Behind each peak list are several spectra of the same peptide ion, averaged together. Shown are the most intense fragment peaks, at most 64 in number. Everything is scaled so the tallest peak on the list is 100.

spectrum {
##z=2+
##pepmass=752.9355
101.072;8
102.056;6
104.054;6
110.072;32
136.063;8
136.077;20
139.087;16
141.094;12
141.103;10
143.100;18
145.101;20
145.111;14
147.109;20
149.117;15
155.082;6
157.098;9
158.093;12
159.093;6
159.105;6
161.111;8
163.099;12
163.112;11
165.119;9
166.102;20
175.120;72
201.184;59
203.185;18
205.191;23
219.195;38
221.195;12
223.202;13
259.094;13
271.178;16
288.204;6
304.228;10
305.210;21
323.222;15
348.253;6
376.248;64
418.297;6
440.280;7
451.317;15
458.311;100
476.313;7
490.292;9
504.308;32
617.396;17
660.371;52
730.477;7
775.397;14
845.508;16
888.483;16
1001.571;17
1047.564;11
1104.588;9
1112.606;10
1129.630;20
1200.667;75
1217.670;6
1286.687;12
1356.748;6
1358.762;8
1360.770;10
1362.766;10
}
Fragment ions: 175.120 = y1+ +R, 288.204 = y2+ +L, 458.311 = y4+ +GL, 660.371 = y6+ +SD, 775.397 = y7+ +D, 888.483 = y8+ +L, 1001.571 = y9+ +L, 1129.630 = y10+ +Q, 376.248 = b1+ +(+304.21)-A, 504.308 = b2+ +Q, 617.396 = b3+ +L, 730.477 = b4+ +L, 845.508 = b5+ +D, 1047.564 = b7+ +SD, 1104.588 = b8+ +G, 1217.670 = b9+ +L, 158.093 = y1-NH3+, 271.178 = y2-NH3+, 1112.606 = y10-NH3+, 348.253 = a1+, 476.313 = a2+, 101.072 = imm(Q), 305.210 = tag ion
Rank 1: (+304.21)-AQLLDSDGLLR
Assignment confidence: 99%
Modified residues: an iTRAQ 8-plex tag on the N-terminus | Formula: C58[13C]7H113N18[15N]O21 | Intensity explained: 46% | Backbone bonds with an ion: 9 of 10 | Source protein: Intermembrane phospholipid transport system lipoprotein MlaA (mlaA, P76506) | Taxon: Escherichia coli | Residues the ladder does not order: S6-D7

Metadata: Species: Escherichia coli. Fragmentation mode: HCD.